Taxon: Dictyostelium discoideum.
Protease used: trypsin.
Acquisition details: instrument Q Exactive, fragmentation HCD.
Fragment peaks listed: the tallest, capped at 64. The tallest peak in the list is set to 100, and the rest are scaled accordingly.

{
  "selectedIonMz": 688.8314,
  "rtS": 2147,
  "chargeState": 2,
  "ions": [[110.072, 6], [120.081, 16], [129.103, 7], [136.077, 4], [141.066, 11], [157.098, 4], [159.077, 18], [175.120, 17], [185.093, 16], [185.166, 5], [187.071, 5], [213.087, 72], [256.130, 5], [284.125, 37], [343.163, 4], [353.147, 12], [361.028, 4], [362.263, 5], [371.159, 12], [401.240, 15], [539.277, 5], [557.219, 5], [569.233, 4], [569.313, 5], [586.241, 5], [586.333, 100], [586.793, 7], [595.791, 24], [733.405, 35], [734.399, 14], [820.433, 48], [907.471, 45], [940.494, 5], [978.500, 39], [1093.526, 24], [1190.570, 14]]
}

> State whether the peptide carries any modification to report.
No, none to report.

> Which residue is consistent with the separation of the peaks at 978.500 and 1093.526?
The match is aspartate (D): gap 115.026, residue mass 115.027.

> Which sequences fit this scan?
GEPDASSFPSGGIR (confidence 99%)

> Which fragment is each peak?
{"y1": 175.120, "y6": 586.333, "y7": 733.405, "y8": 820.433, "y9": 907.471, "y10": 978.500, "y11": 1093.526, "y12": 1190.570, "y12^2+": 595.791, "b2": 187.071, "b3": 284.125, "b6": 557.219, "y6-NH3": 569.313, "y12-H2O^2+": 586.793, "a2": 159.077, "a3": 256.130, "internal PS-CO": 157.098, "internal PS": 185.093, "internal PD": 213.087, "internal PDAS": 371.159, "immonium F": 120.081}

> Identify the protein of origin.
Type-3 glutamine synthetase (glnA3, Q54WR9), residues 131 to 144.

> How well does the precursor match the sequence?
The expected m/z is 688.8257, making the error +8.3 ppm.

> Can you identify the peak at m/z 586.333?
m/z 586.333 represents y6, namely the last 6 residues (PSGGIR), charge 1+.